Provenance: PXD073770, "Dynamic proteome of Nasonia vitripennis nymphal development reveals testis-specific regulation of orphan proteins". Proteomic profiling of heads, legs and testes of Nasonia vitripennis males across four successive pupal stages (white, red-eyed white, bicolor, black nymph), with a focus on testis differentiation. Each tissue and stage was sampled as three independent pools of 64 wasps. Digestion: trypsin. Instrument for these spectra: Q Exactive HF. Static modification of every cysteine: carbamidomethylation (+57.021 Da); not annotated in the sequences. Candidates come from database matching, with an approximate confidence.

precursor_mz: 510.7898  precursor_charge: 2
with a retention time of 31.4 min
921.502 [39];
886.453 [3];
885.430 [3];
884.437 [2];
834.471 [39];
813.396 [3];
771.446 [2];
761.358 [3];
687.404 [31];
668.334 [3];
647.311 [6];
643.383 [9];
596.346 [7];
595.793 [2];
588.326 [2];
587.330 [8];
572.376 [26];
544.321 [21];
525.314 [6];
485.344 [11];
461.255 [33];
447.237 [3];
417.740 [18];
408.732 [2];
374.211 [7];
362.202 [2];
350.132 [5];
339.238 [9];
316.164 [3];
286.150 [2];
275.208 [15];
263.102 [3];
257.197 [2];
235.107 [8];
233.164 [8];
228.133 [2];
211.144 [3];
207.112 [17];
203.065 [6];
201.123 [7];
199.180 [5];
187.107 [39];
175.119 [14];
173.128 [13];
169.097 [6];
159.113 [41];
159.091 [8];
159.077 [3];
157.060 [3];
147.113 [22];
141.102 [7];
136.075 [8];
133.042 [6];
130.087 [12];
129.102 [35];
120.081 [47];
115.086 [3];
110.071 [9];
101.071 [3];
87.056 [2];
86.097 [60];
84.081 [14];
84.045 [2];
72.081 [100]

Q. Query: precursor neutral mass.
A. Using (m/z − 1.00728) × 2, the mass is 1019.565 Da.

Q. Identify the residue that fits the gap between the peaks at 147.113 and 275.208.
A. Subtraction gives 128.095, which matches the residue mass of lysine (K) (128.095).

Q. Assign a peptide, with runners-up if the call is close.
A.
  VSFDSPIKK (99%)

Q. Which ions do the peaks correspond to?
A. 72.081 [imm(V)]; 84.081 [imm(K-NH3)]; 86.097 [imm(L/I)]; 120.081 [imm(F)]; 129.102 [y(1)-H2O]; 130.087 [y(1)-NH3]; 147.113 [y(1)]; 159.113 [a(2)]; 169.097 [b(2)-H2O]; 187.107 [b(2)]; 203.065 [int DS]; 207.112 [int SF-CO]; 211.144 [int PI]; 235.107 [int SF]; 257.197 [y(2)-H2O]; 263.102 [int FD]; 275.208 [y(2)]; 316.164 [b(3)-H2O]; 339.238 [int PIK]; 350.132 [int SFD]; 408.732 [y(7)-H2O²⁺]; 417.740 [y(7)²⁺]; 461.255 [y(8)²⁺]; 485.344 [y(4)]; 572.376 [y(5)]; 687.404 [y(6)]; 834.471 [y(7)]; 921.502 [y(8)]

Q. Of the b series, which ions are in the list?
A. b2.